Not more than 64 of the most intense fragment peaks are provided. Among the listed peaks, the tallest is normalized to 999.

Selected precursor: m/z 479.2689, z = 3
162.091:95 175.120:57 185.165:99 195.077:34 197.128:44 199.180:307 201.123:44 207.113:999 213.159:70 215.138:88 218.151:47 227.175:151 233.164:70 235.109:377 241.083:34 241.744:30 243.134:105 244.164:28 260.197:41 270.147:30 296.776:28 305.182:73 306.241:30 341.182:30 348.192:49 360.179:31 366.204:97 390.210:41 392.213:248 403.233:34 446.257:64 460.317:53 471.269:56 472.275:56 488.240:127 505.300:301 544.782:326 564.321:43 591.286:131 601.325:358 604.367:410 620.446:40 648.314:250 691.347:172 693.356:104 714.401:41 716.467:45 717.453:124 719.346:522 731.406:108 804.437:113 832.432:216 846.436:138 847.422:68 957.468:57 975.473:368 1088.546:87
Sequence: RYVGDGAIVLSSAK
Match probability: 0.99
Close rivals: -
Modified residues: none
Formula: C63H106N18O20
Monoisotopic mass: 1434.7831 Da
Error: +1.2 ppm
Cleavages seen: 8 of 13
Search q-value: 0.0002
Taxon: Aquifex aeolicus
Observed mass: 1434.785 Da
Peak identities: 218.151 [y2], 305.182 [y3], 392.213 [y4], 505.300 [y5], 604.367 [y6], 717.453 [y7], 591.286 [b5], 648.314 [b6], 719.346 [b7], 360.179 [b7 2+], 832.432 [b8], 201.123 [y2-NH3], 601.325 [b12-NH3 2+], 804.437 [a8]
Probable second peptide in the scan: SFLIEDERPTTK/3 at m/z 479.25, with 235.109 [b2], 348.192 [b3], 731.406 [y6], 846.436 [y7], 975.473 [y8]

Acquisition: The sample under study is from Aquifex aeolicus. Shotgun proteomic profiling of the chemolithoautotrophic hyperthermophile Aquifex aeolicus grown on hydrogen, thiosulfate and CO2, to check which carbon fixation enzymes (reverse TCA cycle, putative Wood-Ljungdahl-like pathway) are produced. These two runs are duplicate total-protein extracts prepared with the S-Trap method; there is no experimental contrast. Recorded for this sample: strain: VF5; material: cells; medium: SME mineral medium with H2/CO2 and thiosulfate; time: late exponential phase; extract: soluble fraction. enzyme=trypsin. Instrument used: Q Exactive. Fragmentation used: HCD.